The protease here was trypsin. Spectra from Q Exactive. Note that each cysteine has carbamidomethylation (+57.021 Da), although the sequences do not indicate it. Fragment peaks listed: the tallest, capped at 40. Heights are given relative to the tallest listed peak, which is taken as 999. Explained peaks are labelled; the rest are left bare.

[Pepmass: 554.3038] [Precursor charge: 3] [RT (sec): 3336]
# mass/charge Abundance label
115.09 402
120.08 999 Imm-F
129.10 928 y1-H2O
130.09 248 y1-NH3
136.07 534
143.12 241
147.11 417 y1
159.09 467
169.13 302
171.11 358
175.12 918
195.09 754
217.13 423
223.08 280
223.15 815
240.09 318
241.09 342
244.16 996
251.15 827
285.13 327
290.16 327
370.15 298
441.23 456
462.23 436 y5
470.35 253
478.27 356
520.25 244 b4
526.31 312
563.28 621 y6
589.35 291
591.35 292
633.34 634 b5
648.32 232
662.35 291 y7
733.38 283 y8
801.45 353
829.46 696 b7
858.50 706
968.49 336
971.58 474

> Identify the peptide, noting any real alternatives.
SRFEIPVVAVTGSNGK
Estimated probability: 99%

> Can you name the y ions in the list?
y1, y5, y6, y7 and y8.

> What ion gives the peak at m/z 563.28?
You are looking at y6 at m/z 563.28, which corresponds to the last 6 residues (TGSNGK), charge 1+.

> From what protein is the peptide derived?
UDP-N-acetylmuramoyl-tripeptide--D-alanyl-D-alanine ligase (murF, A0A0K2G873), residues 114 to 129.

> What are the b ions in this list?
b4, b5 and b7.